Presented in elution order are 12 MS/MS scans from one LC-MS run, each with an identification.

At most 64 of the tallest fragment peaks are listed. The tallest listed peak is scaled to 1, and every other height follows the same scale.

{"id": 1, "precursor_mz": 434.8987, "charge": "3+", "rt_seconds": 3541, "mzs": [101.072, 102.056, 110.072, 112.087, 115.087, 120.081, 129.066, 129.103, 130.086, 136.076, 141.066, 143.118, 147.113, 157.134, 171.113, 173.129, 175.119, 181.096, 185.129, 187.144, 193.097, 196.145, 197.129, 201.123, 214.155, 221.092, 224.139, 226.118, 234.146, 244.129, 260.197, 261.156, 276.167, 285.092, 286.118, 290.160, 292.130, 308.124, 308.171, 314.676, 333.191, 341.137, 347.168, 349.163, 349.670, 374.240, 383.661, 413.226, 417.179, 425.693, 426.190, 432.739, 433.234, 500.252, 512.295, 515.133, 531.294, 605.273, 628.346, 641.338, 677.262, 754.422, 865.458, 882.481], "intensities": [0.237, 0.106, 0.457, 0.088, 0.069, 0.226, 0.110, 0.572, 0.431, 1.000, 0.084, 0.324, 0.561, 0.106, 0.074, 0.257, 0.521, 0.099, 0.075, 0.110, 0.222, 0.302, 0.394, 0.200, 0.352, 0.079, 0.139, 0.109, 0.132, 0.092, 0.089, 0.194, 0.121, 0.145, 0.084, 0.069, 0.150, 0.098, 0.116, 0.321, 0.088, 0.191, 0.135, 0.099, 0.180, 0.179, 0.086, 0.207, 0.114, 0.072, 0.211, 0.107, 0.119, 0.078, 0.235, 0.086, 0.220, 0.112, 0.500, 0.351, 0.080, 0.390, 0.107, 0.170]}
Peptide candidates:
1) ISGYQLEVHTR	0.99
Calculated monoisotopic mass: 1301.6728 Da
Share of listed intensity explained: 37%
Precursor neutral mass: 1301.674 Da
Stretches of unproven order: I1-S2, G3-Y4
Interpreted peaks: 175.12 -> y1; 276.17 -> y2; 413.23 -> y3; 512.30 -> y4; 641.34 -> y5; 754.42 -> y6; 882.48 -> y7; 201.12 -> b2; 865.46 -> y7-NH3; 432.74 -> y7-H2O++; 433.23 -> y7-NH3++; 173.13 -> a2; 308.12 -> int. SGY; 101.07 -> Imm-Q; 102.06 -> Imm-E; 110.07 -> Imm-H; 112.09 -> Imm-R-NH3; 136.08 -> Imm-Y

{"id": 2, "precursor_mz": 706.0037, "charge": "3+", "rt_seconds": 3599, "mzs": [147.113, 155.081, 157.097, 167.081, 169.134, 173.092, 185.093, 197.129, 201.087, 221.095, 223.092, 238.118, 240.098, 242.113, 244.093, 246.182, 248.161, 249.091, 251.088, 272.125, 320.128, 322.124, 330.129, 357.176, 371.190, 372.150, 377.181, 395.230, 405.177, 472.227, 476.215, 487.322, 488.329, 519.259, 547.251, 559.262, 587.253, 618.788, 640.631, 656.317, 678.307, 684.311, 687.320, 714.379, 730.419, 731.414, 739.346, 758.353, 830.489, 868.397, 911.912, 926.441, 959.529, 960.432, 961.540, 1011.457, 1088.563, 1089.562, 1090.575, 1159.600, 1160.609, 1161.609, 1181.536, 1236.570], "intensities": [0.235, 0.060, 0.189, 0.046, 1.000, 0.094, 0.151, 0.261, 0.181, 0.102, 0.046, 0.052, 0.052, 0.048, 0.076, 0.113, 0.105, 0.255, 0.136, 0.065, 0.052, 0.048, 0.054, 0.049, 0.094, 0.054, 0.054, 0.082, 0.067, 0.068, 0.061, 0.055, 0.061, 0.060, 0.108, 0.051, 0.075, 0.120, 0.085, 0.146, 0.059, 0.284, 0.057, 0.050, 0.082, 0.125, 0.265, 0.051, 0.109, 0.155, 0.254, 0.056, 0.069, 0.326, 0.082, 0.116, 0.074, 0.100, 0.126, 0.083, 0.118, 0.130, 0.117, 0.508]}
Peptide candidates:
1) PVPSGYAAHPQGSQPSC[Carbamidomethyl]FTK	0.99
Calculated monoisotopic mass: 2114.9844 Da
Share of listed intensity explained: 54%
Precursor neutral mass: 2114.989 Da
Stretches of unproven order: P1-V2, G5-Y6, P10-Q11, G12-Q14, P15-C17
Interpreted peaks: 147.11 -> y1; 248.16 -> y2; 395.23 -> y3; 739.35 -> y6; 1011.46 -> y9; 1236.57 -> y11; 618.79 -> y11++; 687.32 -> y12++; 758.35 -> y14++; 868.40 -> y16++; 911.91 -> y17++; 960.43 -> y18++; 640.63 -> y18+++; 197.13 -> b2; 678.31 -> y12-H2O++; 169.13 -> a2; 157.10 -> int. PS-CO; 167.08 -> int. PS-H2O; 185.09 -> int. PS; 242.11 -> int. PSG; 405.18 -> int. PSGY; 476.22 -> int. PSGYA; 547.25 -> int. PSGYAA

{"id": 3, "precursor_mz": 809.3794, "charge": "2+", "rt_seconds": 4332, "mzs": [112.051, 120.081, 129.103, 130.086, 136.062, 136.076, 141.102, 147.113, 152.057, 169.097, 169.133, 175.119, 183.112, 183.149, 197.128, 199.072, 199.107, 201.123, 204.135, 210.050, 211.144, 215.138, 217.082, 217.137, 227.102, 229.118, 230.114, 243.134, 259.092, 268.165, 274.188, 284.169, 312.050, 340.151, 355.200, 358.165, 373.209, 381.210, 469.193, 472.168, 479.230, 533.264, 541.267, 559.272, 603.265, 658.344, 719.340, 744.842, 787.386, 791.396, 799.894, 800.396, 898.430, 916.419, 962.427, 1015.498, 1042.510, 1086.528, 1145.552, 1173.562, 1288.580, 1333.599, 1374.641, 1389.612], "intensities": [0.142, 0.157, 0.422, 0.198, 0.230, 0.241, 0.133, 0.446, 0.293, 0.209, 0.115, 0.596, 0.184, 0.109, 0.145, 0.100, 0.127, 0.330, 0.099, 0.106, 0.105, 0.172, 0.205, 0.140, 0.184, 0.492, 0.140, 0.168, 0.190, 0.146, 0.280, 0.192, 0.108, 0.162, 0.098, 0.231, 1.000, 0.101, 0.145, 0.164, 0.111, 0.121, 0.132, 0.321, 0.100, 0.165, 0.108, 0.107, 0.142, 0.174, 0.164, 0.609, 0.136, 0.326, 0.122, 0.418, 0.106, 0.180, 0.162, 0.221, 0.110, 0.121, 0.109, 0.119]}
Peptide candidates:
1) IDTDSAVEEVGEPEK	0.99
Calculated monoisotopic mass: 1616.7417 Da
Share of listed intensity explained: 41%
Precursor neutral mass: 1616.744 Da
Stretches of unproven order: I1-D2, G11-E12, P13-E14
Interpreted peaks: 147.11 -> y1; 373.21 -> y3; 559.27 -> y5; 658.34 -> y6; 787.39 -> y7; 916.42 -> y8; 1015.50 -> y9; 1086.53 -> y10; 1173.56 -> y11; 1288.58 -> y12; 1389.61 -> y13; 229.12 -> b2; 603.27 -> b6; 129.10 -> y1-H2O; 130.09 -> y1-NH3; 355.20 -> y3-H2O; 541.27 -> y5-H2O; 898.43 -> y8-H2O; 201.12 -> a2

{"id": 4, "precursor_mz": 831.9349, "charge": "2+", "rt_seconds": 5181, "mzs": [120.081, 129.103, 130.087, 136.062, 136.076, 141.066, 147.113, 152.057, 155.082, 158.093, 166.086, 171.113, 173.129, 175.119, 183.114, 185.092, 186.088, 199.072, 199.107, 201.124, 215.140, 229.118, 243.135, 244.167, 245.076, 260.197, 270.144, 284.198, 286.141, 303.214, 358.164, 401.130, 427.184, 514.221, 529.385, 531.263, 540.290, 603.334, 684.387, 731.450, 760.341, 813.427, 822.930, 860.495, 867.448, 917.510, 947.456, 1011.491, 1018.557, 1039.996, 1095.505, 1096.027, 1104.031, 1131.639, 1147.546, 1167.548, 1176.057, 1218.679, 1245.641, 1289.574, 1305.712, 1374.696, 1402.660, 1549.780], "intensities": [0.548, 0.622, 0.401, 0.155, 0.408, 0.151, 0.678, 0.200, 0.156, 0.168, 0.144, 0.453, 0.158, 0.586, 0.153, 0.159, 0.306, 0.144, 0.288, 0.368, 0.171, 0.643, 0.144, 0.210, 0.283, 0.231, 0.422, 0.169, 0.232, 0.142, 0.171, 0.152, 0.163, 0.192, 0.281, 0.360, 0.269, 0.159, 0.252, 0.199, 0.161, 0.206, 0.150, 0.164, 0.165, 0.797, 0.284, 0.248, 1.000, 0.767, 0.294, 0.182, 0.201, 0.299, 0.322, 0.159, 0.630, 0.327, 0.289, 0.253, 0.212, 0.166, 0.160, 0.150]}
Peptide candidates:
1) IDESSLTGESDLIRK	0.99
Calculated monoisotopic mass: 1661.8472 Da
Share of listed intensity explained: 37%
Precursor neutral mass: 1661.855 Da
Stretches of unproven order: S10-D11
Interpreted peaks: 147.11 -> y1; 303.21 -> y2; 529.39 -> y4; 731.45 -> y6; 860.50 -> y7; 917.51 -> y8; 1018.56 -> y9; 1131.64 -> y10; 1218.68 -> y11; 1305.71 -> y12; 1549.78 -> y14; 229.12 -> b2; 358.16 -> b3; 129.10 -> y1-H2O; 130.09 -> y1-NH3; 427.18 -> b4-H2O; 514.22 -> b5-H2O; 201.12 -> a2; 822.93 -> prec-H2O++
Looks chimeric with: SSIESGDNIRDDLLK (2+, m/z 831.42): 260.20 -> y2; 603.33 -> y5; 1289.57 -> b12; 1374.70 -> y12; 1402.66 -> b13

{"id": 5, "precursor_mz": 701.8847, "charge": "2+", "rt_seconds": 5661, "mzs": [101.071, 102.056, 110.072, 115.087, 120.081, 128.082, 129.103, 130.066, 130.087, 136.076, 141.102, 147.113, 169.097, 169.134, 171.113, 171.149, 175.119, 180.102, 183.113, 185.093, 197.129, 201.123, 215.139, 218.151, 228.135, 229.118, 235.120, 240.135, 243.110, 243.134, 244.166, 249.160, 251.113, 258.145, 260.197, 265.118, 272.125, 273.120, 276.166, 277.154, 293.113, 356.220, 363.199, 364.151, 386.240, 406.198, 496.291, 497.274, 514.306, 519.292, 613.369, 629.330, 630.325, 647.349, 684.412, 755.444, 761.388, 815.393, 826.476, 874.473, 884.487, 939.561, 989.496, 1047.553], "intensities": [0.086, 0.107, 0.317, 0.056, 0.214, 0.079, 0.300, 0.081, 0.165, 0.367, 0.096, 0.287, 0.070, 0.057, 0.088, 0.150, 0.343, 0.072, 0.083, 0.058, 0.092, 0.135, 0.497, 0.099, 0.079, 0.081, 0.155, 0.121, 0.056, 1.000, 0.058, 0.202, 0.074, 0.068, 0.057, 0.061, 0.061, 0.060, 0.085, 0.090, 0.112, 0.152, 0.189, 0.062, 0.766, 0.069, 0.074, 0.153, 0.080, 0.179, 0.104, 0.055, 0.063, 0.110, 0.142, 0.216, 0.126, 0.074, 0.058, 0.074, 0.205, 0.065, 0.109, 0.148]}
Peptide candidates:
1) LELYEAAVQPAAK	0.99
Calculated monoisotopic mass: 1401.7504 Da
Share of listed intensity explained: 64%
Precursor neutral mass: 1401.755 Da
Stretches of unproven order: L1-E2, P10-A11
Interpreted peaks: 147.11 -> y1; 218.15 -> y2; 386.24 -> y4; 514.31 -> y5; 613.37 -> y6; 684.41 -> y7; 755.44 -> y8; 884.49 -> y9; 1047.55 -> y10; 243.13 -> b2; 356.22 -> b3; 129.10 -> y1-H2O; 130.09 -> y1-NH3; 201.12 -> y2-NH3; 497.27 -> y5-NH3; 215.14 -> a2; 141.10 -> int. PA-CO; 169.10 -> int. PA; 171.11 -> int. AV; 228.14 -> int. VQ; 240.14 -> int. PAA; 249.16 -> int. LY-CO; 265.12 -> int. YE-CO; 272.13 -> int. EAA; 277.15 -> int. LY; 293.11 -> int. YE; 364.15 -> int. YEA; 406.20 -> int. ELY; 101.07 -> Imm-Q; 102.06 -> Imm-E; 136.08 -> Imm-Y

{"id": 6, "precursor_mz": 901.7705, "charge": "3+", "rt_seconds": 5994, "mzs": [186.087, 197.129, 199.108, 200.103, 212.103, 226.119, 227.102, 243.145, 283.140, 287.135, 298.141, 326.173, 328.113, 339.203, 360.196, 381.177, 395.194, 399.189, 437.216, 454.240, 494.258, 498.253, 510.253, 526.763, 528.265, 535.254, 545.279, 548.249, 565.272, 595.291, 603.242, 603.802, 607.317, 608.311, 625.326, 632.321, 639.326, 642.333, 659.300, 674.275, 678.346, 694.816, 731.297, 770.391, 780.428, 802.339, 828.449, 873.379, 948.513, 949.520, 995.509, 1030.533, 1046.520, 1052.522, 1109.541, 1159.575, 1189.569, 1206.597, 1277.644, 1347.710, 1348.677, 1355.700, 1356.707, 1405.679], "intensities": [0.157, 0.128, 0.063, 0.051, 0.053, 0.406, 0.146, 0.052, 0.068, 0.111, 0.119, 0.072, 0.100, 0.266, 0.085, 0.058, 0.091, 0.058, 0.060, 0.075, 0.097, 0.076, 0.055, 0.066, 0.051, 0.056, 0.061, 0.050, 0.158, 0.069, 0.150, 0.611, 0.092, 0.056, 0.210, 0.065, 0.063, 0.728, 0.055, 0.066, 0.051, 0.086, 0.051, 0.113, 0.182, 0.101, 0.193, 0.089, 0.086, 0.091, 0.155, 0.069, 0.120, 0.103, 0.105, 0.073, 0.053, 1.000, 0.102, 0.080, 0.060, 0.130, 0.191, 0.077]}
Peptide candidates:
1) NATPQIPDDFQAGAAPGGPQQPGQGQR	0.99
Calculated monoisotopic mass: 2702.2797 Da
Share of listed intensity explained: 67%
Precursor neutral mass: 2702.290 Da
Stretches of unproven order: N1-A2, P4-I6, P7-A12, P19-Q20, G23-Q24, G25-R27
Interpreted peaks: 360.20 -> y3; 545.28 -> y5; 642.33 -> y6; 770.39 -> y7; 995.51 -> y9; 498.25 -> y9++; 1052.52 -> y10; 526.76 -> y10++; 1109.54 -> y11; 1206.60 -> y12; 603.80 -> y12++; 1277.64 -> y13; 639.33 -> y13++; 1348.68 -> y14; 1405.68 -> y15; 186.09 -> b2; 287.14 -> b3; 625.33 -> b6; 1189.57 -> y12-NH3; 595.29 -> y12-NH3++; 607.32 -> b6-H2O; 608.31 -> b6-NH3; 199.11 -> int. TP; 200.10 -> int. QA; 212.10 -> int. PGG; 226.12 -> int. PQ; 283.14 -> int. GPQ; 326.17 -> int. IPD; 328.11 -> int. PDD; 339.20 -> int. PQI; 437.22 -> int. PGGPQ; 565.27 -> int. PGGPQQ; 603.24 -> int. PDDFQ; 674.28 -> int. PDDFQA

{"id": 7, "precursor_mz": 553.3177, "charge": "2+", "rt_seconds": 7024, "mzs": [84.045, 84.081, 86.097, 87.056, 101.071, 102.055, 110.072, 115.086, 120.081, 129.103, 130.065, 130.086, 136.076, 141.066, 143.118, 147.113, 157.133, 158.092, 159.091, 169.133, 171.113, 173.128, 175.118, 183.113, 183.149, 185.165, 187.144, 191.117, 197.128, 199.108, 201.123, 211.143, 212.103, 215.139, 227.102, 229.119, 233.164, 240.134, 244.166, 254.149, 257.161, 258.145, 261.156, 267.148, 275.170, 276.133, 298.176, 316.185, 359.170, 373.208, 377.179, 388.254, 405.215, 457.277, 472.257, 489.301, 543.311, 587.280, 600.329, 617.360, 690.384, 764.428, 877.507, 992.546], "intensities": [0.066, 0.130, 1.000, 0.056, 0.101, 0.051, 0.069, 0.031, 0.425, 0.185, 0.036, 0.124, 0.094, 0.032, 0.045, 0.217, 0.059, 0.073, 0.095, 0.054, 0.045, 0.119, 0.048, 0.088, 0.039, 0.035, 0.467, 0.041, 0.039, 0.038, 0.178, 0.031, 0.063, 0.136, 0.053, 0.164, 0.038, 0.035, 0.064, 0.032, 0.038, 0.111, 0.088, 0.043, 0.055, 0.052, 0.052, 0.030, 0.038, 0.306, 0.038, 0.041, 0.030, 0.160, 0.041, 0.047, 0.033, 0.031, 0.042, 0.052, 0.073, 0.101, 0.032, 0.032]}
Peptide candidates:
1) LDIFQTIQK	0.99
Calculated monoisotopic mass: 1104.6179 Da
Share of listed intensity explained: 52%
Precursor neutral mass: 1104.621 Da
Stretches of unproven order: none
Interpreted peaks: 147.11 -> y1; 275.17 -> y2; 388.25 -> y3; 489.30 -> y4; 617.36 -> y5; 764.43 -> y6; 877.51 -> y7; 992.55 -> y8; 229.12 -> b2; 129.10 -> y1-H2O; 130.09 -> y1-NH3; 257.16 -> y2-H2O; 258.15 -> y2-NH3; 600.33 -> y5-NH3; 201.12 -> a2; 276.13 -> int. FQ; 359.17 -> int. FQT-H2O; 377.18 -> int. FQT; 84.05 -> Imm-Q-NH3; 84.08 -> Imm-K-NH3; 86.10 -> Imm-L/I; 101.07 -> Imm-Q; 120.08 -> Imm-F
Looks chimeric with: TLTVFGIPEK (2+, m/z 552.82): 215.14 -> b2; 316.19 -> b3; 373.21 -> y3; 543.31 -> y5; 690.38 -> y6

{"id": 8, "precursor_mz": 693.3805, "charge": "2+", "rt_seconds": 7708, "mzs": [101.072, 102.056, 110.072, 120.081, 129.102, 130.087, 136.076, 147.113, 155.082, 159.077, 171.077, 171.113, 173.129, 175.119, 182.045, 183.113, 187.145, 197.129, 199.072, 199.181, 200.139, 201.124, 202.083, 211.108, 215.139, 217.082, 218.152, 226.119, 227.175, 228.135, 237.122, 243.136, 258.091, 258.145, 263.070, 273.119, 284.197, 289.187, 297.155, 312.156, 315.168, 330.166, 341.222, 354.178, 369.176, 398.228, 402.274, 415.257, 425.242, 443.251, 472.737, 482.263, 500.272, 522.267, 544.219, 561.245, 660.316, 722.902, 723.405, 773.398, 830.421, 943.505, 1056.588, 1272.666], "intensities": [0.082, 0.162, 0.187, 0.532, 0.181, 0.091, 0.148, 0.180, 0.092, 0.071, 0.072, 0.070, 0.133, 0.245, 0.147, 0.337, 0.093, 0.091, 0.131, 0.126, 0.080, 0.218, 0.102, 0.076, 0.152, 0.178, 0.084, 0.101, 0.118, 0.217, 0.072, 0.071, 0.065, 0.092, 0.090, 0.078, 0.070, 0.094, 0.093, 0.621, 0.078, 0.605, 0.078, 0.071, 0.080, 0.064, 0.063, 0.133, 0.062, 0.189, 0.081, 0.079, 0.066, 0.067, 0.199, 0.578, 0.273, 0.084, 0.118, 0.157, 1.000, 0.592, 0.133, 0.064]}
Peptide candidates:
1) ISEILGLVPC[Carbamidomethyl]ER	0.99
Calculated monoisotopic mass: 1384.7384 Da
Share of listed intensity explained: 63%
Precursor neutral mass: 1384.746 Da
Stretches of unproven order: P9-E11
Interpreted peaks: 175.12 -> y1; 561.25 -> y4; 660.32 -> y5; 773.40 -> y6; 830.42 -> y7; 943.51 -> y8; 1056.59 -> y9; 1272.67 -> y11; 201.12 -> b2; 330.17 -> b3; 443.25 -> b4; 544.22 -> y4-NH3; 183.11 -> b2-H2O; 312.16 -> b3-H2O; 425.24 -> b4-H2O; 173.13 -> a2; 415.26 -> a4; 171.11 -> int. LG; 197.13 -> int. VP; 199.07 -> int. SE-H2O; 199.18 -> int. IL-CO; 215.14 -> int. EI-CO; 217.08 -> int. SE; 227.18 -> int. IL; 243.14 -> int. EI; 258.09 -> int. PC[Carbamidomethyl]; 284.20 -> int. ILG; 102.06 -> Imm-E

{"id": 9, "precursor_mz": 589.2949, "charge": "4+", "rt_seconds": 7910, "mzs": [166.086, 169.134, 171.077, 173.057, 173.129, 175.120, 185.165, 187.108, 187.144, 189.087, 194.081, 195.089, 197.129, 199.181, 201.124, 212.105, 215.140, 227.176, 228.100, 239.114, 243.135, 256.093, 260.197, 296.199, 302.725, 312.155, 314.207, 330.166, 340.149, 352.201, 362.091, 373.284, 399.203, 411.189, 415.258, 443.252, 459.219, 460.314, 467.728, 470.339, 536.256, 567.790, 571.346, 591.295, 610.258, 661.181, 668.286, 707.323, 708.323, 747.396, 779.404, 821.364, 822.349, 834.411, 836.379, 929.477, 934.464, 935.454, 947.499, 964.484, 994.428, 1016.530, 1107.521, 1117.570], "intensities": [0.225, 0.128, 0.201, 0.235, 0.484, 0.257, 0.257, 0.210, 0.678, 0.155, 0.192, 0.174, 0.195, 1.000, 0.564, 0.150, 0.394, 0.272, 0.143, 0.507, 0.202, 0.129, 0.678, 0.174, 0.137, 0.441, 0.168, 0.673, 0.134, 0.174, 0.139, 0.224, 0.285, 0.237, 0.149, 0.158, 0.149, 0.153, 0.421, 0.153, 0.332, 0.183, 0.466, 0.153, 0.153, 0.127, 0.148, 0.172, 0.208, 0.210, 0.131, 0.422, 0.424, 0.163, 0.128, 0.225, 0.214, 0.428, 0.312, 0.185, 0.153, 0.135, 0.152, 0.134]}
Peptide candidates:
1) GDTSGAYRDALLSIINGNHATAH	0.90
Calculated monoisotopic mass: 2353.1411 Da
Share of listed intensity explained: 23%
Precursor neutral mass: 2353.150 Da
Stretches of unproven order: G1-D2, T3-A10, S13-I14, G17-N18, A20-H23
Interpreted peaks: 399.20 -> y4; 536.26 -> y5; 707.32 -> y7; 821.36 -> y8; 411.19 -> y8++; 934.46 -> y9; 467.73 -> y9++; 312.16 -> y9+++; 567.79 -> y11++; 173.06 -> b2; 994.43 -> b10; 1107.52 -> b11; 459.22 -> y9-NH3++; 256.09 -> b3-H2O; 296.20 -> int. LLS-H2O; 314.21 -> int. LLS

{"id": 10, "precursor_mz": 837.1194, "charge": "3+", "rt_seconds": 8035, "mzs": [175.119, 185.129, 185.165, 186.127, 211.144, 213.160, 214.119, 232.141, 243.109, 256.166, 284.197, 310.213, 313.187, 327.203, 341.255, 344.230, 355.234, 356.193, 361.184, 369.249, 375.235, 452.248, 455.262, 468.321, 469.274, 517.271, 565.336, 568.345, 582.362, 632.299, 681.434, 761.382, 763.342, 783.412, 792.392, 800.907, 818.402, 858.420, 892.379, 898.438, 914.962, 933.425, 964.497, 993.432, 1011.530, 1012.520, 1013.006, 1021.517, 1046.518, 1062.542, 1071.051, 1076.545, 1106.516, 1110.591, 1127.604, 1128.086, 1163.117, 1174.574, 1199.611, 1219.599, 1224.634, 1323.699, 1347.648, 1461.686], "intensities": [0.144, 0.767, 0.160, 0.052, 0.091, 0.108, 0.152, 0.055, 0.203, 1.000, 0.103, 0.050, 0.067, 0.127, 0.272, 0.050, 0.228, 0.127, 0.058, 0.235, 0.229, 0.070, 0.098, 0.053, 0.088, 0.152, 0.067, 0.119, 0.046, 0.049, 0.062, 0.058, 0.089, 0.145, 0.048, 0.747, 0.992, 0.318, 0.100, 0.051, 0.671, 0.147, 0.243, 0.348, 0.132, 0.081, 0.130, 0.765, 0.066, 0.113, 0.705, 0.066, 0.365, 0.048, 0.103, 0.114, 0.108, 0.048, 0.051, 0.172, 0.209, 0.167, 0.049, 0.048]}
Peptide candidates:
1) LAAIVNVIDGNRVQIDGPSSDVTR	0.99
Calculated monoisotopic mass: 2508.3296 Da
Share of listed intensity explained: 73%
Precursor neutral mass: 2508.336 Da
Stretches of unproven order: L1-A2, G10-V13, P18-D21, V22-T23
Interpreted peaks: 175.12 -> y1; 375.24 -> y3; 761.38 -> y7; 818.40 -> y8; 933.43 -> y9; 1046.52 -> y10; 1174.57 -> y11; 800.91 -> y15++; 858.42 -> y16++; 914.96 -> y17++; 964.50 -> y18++; 1021.52 -> y19++; 1071.05 -> y20++; 1127.60 -> y21++; 1163.12 -> y22++; 185.13 -> b2; 256.17 -> b3; 369.25 -> b4; 468.32 -> b5; 582.36 -> b6; 681.43 -> b7; 792.39 -> y15-NH3++; 1012.52 -> y19-H2O++; 1013.01 -> y19-NH3++; 1062.54 -> y20-NH3++; 565.34 -> b6-NH3; 341.26 -> a4; 185.17 -> int. IV-CO; 213.16 -> int. IV; 214.12 -> int. VN; 284.20 -> int. AIV; 313.19 -> int. VNV; 327.20 -> int. IVN; 355.23 -> int. AAIV

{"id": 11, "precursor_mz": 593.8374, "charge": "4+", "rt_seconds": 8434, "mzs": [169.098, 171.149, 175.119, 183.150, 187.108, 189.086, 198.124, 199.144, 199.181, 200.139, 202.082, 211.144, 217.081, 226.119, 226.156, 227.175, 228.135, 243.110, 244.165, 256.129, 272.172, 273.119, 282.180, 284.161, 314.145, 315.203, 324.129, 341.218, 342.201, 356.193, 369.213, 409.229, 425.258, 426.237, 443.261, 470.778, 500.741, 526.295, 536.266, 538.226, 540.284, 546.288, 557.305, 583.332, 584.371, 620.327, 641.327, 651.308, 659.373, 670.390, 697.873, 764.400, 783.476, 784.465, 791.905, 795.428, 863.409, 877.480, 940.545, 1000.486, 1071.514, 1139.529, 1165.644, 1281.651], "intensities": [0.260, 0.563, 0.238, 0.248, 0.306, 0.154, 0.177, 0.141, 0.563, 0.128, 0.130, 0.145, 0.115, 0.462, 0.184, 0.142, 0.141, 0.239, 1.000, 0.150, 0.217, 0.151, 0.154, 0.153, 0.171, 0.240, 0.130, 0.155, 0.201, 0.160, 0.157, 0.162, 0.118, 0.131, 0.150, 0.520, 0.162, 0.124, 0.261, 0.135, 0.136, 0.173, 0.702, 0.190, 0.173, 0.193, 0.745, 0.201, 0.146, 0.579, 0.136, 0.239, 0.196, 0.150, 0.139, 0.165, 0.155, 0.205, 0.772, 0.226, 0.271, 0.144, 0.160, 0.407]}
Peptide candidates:
1) ILDVAHDIKPTGLSELLNQAPK	0.90
Calculated monoisotopic mass: 2371.3111 Da
Share of listed intensity explained: 37%
Precursor neutral mass: 2371.320 Da
Stretches of unproven order: V4-D7, K9-E15, P21-K22
Interpreted peaks: 244.17 -> y2; 315.20 -> y3; 443.26 -> y4; 557.31 -> y5; 670.39 -> y6; 783.48 -> y7; 227.18 -> b2; 342.20 -> b3; 764.40 -> b7; 877.48 -> b8; 795.43 -> b15++; 226.16 -> y2-H2O; 426.24 -> y4-NH3; 540.28 -> y5-NH3; 199.18 -> a2; 256.13 -> int. PTG; 314.15 -> int. NQA; 324.13 -> int. AHD; 341.22 -> int. LLN; 356.19 -> int. LNQ; 369.21 -> int. PTGL

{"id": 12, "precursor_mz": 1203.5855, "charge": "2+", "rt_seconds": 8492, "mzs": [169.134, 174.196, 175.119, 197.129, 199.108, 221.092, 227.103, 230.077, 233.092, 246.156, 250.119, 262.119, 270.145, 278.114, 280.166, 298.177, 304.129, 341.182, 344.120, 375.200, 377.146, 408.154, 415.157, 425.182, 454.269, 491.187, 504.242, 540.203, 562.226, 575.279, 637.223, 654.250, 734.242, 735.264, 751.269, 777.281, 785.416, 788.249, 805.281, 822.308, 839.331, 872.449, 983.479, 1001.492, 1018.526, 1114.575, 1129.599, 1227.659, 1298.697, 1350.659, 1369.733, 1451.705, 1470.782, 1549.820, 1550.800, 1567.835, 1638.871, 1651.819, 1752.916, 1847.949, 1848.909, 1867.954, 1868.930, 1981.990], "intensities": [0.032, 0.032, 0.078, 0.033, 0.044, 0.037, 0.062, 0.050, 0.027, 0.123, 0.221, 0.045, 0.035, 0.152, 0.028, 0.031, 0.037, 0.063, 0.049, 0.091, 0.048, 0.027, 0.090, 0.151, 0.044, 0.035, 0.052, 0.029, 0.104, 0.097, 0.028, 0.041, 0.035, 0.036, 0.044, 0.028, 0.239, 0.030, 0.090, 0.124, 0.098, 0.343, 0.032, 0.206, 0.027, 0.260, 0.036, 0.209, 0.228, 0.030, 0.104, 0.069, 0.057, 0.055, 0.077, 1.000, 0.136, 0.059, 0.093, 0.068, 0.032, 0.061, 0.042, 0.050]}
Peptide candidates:
1) NYFNDNAPTAALLESPIAEEAR	0.99
Calculated monoisotopic mass: 2405.1499 Da
Share of listed intensity explained: 84%
Precursor neutral mass: 2405.156 Da
Stretches of unproven order: N1-Y2, P16-I17
Interpreted peaks: 175.12 -> y1; 246.16 -> y2; 375.20 -> y3; 504.24 -> y4; 575.28 -> y5; 785.42 -> y7; 872.45 -> y8; 1001.49 -> y9; 1114.58 -> y10; 1227.66 -> y11; 1298.70 -> y12; 1369.73 -> y13; 1470.78 -> y14; 1567.84 -> y15; 1638.87 -> y16; 1752.92 -> y17; 1867.95 -> y18; 1981.99 -> y19; 278.11 -> b2; 425.18 -> b3; 654.25 -> b5; 839.33 -> b7; 983.48 -> y9-H2O; 1549.82 -> y15-H2O; 1550.80 -> y15-NH3; 408.15 -> b3-NH3; 637.22 -> b5-NH3; 751.27 -> b6-NH3; 822.31 -> b7-NH3; 250.12 -> a2; 199.11 -> int. PT; 230.08 -> int. ND; 262.12 -> int. FN; 270.15 -> int. APT; 280.17 -> int. SPI-H2O; 298.18 -> int. SPI; 341.18 -> int. APTA; 344.12 -> int. NDN; 377.15 -> int. FND; 415.16 -> int. NDNA; 454.27 -> int. PTAAL; 491.19 -> int. FNDN

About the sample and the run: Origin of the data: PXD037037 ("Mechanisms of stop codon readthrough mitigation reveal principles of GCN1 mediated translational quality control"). The study covers Caenorhabditis elegans and Homo sapiens. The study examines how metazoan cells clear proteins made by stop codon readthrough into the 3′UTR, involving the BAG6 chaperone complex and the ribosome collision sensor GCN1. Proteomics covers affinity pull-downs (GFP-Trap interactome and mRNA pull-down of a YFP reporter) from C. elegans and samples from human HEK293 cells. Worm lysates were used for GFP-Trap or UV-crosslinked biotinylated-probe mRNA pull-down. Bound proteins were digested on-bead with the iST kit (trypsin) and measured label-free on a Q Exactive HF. The proteins underwent trypsin digestion. Acquired on Q Exactive HF with HCD.